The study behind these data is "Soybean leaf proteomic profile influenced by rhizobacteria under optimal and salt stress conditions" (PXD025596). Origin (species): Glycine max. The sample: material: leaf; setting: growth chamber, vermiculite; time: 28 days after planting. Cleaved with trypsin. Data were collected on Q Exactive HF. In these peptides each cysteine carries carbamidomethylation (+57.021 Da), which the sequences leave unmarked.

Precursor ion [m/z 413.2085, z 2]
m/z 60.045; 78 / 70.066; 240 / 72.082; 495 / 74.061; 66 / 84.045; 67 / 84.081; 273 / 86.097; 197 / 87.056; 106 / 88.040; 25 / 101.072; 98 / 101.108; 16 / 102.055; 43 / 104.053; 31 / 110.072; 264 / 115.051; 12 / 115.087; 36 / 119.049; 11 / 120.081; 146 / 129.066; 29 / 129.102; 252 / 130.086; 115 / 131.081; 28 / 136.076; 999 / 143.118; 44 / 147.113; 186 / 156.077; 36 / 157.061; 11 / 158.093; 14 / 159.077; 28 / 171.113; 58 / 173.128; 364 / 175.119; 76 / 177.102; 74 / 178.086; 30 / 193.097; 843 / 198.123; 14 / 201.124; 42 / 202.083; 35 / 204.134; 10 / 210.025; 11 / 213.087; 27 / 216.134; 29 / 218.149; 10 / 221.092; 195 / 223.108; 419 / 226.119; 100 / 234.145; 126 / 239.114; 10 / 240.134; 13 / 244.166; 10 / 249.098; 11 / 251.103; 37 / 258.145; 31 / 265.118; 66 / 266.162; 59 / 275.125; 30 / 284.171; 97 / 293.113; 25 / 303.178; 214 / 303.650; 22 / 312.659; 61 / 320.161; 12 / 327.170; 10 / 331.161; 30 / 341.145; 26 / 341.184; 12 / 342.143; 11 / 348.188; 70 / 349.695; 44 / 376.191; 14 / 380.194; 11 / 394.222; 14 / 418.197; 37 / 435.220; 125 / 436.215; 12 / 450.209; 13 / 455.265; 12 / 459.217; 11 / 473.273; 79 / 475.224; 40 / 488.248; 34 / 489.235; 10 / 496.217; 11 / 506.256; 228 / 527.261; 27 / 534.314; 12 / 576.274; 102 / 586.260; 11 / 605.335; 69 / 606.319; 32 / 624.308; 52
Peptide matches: {"GYVASNSK": 0.99}
Chemical formula: C35H56N10O13 | Matched intensity: 54% | Cleavages seen: 6 of 7 | Neutral mass: 824.402 Da
Assigned peaks: 60.045 immonium S | 72.082 immonium V | 84.081 immonium K-17 | 87.056 immonium N | 101.108 immonium K | 129.102 y1-18 | 130.086 y1-17 | 131.081 int. AS-28 | 136.076 immonium Y | 143.118 int. VA-28 | 147.113 y1 | 159.077 int. AS | 171.113 int. VA | 193.097 a2 | 202.083 int. SN | 216.134 y2-18 | 221.092 b2 | 234.145 y2 | 240.134 int. VAS-18 | 258.145 int. VAS | 320.161 b3 | 331.161 y3-17 | 348.188 y3 | 418.197 y4-17 | 435.220 y4 | 488.248 y5-18 | 489.235 y5-17 | 506.256 y5